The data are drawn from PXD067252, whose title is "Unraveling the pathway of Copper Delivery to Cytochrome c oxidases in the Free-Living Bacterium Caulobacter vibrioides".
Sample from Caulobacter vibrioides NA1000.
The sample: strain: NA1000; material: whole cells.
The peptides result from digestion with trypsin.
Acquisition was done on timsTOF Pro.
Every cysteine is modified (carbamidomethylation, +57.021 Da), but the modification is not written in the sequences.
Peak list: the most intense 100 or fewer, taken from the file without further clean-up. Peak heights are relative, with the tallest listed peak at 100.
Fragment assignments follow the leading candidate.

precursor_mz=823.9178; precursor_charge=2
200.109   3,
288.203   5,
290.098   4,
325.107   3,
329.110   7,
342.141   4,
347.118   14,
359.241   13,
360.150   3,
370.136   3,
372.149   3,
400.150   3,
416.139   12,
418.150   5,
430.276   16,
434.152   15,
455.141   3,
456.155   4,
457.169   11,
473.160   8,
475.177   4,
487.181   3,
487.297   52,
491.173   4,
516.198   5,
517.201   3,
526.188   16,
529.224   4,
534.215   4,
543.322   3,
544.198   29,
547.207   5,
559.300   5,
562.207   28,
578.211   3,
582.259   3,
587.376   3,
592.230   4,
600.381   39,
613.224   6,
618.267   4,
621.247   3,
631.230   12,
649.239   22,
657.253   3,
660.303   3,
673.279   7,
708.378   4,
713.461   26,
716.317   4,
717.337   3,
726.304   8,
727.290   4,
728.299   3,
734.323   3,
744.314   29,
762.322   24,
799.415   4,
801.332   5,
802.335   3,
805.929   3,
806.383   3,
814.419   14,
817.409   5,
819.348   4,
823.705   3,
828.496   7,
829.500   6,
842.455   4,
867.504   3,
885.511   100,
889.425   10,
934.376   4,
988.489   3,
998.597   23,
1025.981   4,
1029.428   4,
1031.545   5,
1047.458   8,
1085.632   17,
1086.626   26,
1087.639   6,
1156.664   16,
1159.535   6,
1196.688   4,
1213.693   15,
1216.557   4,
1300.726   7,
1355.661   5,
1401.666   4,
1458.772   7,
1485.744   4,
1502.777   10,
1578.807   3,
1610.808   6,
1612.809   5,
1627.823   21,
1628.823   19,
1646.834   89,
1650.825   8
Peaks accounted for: 288.20 y2 +LR; 359.24 y3 +A; 430.28 y4 +A; 487.30 y5 +G; 600.38 y6 +L; 713.46 y7 +I; 828.50 y8 +D; 885.51 y9 +G; 998.60 y10 +L; 1085.63 y11 +S; 543.32 y11²⁺; 1156.66 y12 +A; 1213.69 y13 +G; 1300.73 y14 +S; 708.38 y15²⁺ +D; 1502.78 y16 +S; 347.12 b4; 434.15 b5 +S; 491.17 b6 +G; 562.21 b7 +A; 649.24 b8 +S; 762.32 b9 +L; 819.35 b10 +G; 934.38 b11 +D; 1047.46 b12 +I; 867.50 y9-H2O; 1485.74 y16-NH3; 329.11 b4-H2O; 416.14 b5-H2O; 473.16 b6-H2O; 544.20 b7-H2O; 631.23 b8-H2O; 744.31 b9-H2O; 801.33 b10-H2O; 534.22 a7; 621.25 a8; 1646.83 p; 290.10 SSD internal; 802.34 b10-H2O iso1; 829.50 y8 iso1
Leading candidate: GSSDSGASLGDILGAALR, probability 0.99
Molecular formula: C67H115N21O27 | Explained intensity: 68% | Bonds covered: 15 of 17 | Taxon: Caulobacter vibrioides | Precursor neutral mass: 1645.821 Da